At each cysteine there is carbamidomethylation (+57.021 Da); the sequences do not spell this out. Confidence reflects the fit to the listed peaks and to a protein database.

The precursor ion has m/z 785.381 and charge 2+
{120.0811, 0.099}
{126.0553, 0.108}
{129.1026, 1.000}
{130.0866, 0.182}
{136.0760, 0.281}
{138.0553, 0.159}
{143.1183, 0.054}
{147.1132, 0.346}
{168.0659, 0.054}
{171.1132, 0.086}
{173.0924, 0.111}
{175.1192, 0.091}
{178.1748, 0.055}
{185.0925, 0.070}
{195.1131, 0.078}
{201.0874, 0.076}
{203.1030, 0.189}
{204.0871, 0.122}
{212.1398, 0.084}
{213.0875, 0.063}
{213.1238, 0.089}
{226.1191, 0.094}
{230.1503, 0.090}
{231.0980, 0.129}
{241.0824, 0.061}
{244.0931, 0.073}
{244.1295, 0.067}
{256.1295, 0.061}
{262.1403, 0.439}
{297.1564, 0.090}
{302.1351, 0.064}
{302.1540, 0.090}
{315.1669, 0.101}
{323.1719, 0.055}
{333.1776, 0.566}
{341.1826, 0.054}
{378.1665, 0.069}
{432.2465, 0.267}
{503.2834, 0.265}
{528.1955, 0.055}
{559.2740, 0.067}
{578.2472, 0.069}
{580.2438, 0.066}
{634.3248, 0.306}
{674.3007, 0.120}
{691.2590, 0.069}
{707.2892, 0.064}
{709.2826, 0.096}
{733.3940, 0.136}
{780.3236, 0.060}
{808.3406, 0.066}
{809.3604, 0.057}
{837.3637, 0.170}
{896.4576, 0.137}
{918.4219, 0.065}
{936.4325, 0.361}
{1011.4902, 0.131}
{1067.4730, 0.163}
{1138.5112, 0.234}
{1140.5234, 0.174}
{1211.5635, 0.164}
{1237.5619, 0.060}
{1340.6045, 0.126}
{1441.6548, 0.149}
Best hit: KTEAEDYVMAVADK (99%)
PTMs: none | Elemental formula: C67H108N16O25S | Calculated mass: 1568.7392 Da | Explained intensity: 79% | Protein match: Microtubule-associated protein 1B (Map1b, P14873) | Precursor neutral mass: 1568.747 Da | Peptide ends: one end was not made by the enzyme
Annotated peaks:
* 129.10 = y1-H2O
* 130.09 = y1-NH3
* 136.08 = imm(Y)
* 143.12 = int. AV-CO
* 147.11 = y1
* 171.11 = int. AV
* 173.09 = int. EA-CO
* 201.09 = int. EA
* 203.10 = int. TE-CO
* 212.14 = b2-H2O
* 213.09 = int. TE-H2O
* 213.12 = b2-NH3
* 230.15 = b2
* 231.10 = int. TE
* 244.13 = y2-H2O
* 262.14 = y2
* 302.14 = int. TEA
* 302.15 = int. VMA
* 315.17 = y3-H2O
* 333.18 = y3
* 341.18 = b3-H2O
* 378.17 = int. DYV
* 432.25 = y4
* 503.28 = y5
* 559.27 = b5
* 634.32 = y6
* 674.30 = b6
* 733.39 = y7
* 837.36 = b7
* 896.46 = y8
* 918.42 = b8-H2O
* 936.43 = b8
* 1011.49 = y9
* 1067.47 = b9
* 1138.51 = b10
* 1140.52 = y10
* 1211.56 = y11
* 1340.60 = y12
* 1441.65 = y13

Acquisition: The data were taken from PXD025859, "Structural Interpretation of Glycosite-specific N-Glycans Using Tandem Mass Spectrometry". Experimental condition: organism: Mus musculus; material: brain; treatment: sialidase. Peptides were produced with trypsin as the protease. Acquired on Orbitrap Fusion Lumos with HCD.